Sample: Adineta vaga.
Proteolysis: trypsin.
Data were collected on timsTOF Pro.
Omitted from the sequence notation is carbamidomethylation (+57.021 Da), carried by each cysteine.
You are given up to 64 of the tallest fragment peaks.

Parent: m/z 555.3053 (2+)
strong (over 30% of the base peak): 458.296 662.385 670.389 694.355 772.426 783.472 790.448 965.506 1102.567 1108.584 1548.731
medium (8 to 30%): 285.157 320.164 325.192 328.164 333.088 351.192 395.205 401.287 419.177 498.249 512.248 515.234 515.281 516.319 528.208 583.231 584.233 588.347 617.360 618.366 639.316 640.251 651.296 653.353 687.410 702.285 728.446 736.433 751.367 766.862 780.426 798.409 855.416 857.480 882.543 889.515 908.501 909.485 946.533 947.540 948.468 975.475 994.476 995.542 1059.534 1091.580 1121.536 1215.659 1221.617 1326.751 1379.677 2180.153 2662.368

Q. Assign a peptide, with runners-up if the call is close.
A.
- YGVQGFPTIK (99%)

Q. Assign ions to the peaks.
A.
662.385  y(6)
790.448  y(7)
772.426  y(7)-H2O
458.296  y(4)
947.540  y(9) 13C
320.164  b(3)
889.515  y(8)
946.533  y(9)
588.347  y(5)-NH3

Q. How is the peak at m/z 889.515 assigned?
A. m/z 889.515: y(8), the last 8 residues (VQGFPTIK), charge 1+.

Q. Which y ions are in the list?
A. y4, y6, y7, y8 and y9.